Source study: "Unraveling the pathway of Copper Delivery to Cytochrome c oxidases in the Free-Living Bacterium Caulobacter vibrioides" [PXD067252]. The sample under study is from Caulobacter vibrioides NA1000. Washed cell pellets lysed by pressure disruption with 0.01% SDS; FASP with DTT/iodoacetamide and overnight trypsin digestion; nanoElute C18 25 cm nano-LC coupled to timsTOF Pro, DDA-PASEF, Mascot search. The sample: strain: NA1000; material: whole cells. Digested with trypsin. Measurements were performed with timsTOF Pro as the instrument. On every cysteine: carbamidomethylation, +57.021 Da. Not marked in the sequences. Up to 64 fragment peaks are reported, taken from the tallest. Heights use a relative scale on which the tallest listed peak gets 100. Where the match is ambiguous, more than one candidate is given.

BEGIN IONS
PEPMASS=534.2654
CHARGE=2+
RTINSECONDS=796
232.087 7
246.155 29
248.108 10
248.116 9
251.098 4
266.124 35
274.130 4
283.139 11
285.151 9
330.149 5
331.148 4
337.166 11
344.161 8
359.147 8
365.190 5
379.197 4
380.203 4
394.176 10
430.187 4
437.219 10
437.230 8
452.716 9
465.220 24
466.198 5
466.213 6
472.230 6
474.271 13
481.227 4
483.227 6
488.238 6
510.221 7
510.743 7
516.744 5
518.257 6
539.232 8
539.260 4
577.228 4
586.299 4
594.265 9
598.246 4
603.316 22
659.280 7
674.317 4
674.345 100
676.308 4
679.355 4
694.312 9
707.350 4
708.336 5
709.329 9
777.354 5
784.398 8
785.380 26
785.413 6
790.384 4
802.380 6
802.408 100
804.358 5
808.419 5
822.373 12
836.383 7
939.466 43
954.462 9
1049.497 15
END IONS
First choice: GAHQAELDAR
Confidence in the match: confident
Mods: none; Chemical formula: C43H70N16O16; Monoisotopic mass: 1066.5156 Da; Precursor error: +0.6 ppm; Explained intensity: 61%; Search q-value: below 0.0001; Protein match: CoA-transferase family III protein (CCNA_03677, A0A0H3CE04); Residues: 286-295; Measured neutral mass: 1066.516 Da
Explained peaks: 246.155 [y2] | 248.116 [b3-H2O] | 266.124 [b3] | 344.161 [y3-NH3] | 394.176 [b4] | 465.220 [b5] | 474.271 [y4] | 577.228 [b6-NH3] | 594.265 [b6] | 603.316 [y5] | 674.345 [y6] | 679.355 [a7] | 707.350 [b7] | 784.398 [y7-H2O] | 785.380 [y7-NH3] | 802.408 [y7] | 804.358 [b8-H2O] | 822.373 [b8] | 939.466 [y8]